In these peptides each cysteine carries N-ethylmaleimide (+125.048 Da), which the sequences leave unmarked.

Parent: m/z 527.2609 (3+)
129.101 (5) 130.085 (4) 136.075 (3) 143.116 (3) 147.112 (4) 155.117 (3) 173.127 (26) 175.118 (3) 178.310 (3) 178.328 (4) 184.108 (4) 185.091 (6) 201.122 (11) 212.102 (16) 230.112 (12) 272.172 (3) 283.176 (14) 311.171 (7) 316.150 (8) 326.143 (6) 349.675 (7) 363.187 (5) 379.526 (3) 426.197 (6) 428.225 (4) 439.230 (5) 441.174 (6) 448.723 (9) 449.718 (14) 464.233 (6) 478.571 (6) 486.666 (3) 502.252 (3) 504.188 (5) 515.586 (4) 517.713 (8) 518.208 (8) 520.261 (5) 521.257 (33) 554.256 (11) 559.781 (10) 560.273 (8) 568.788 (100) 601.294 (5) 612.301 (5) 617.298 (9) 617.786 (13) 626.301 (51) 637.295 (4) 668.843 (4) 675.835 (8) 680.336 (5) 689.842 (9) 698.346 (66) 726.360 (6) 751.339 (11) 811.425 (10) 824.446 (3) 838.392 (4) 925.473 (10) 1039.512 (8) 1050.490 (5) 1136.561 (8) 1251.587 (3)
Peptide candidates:
1) GATVDPNNLPHTSEK, confident
Formula: C66H106N20O25; Calculated monoisotopic mass: 1578.7638 Da; Matched intensity: 76%; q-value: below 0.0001
Assigned peaks: 129.101 -> y1-H2O, 130.085 -> y1-NH3, 147.112 -> y1, 173.127 -> int TV-CO, 201.122 -> int TV, 212.102 -> b3-H2O, 230.112 -> b3, 311.171 -> b4-H2O, 316.150 -> int TVD, 326.143 -> int PNN, 349.675 -> y6²⁺, 363.187 -> y3, 426.197 -> b5-H2O, 439.230 -> int PNNL, 441.174 -> int DPNN, 464.233 -> y4, 520.261 -> y9²⁺, 521.257 -> precursor-H2O³⁺, 559.781 -> y10-H2O²⁺, 560.273 -> y10-NH3²⁺, 568.788 -> y10²⁺, 601.294 -> y5, 617.298 -> y11-H2O²⁺, 617.786 -> y11-NH3²⁺, 626.301 -> y11²⁺, 637.295 -> b7-H2O, 675.835 -> y12²⁺, 680.336 -> y6-H2O, 698.346 -> y6, 726.360 -> y13²⁺, 751.339 -> b8-H2O, 811.425 -> y7, 925.473 -> y8, 1039.512 -> y9, 1136.561 -> y10, 1251.587 -> y11

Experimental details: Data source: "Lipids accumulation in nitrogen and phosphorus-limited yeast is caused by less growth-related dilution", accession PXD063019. The study's record names Yarrowia lipolytica and Rhodotorula toruloides. Sample conditions: strain: IFO0880; material: cells; method: label-free data-dependent acquisition, Orbitrap Fusion Lumos. Digested with trypsin. The spectra were recorded with HCD fragmentation.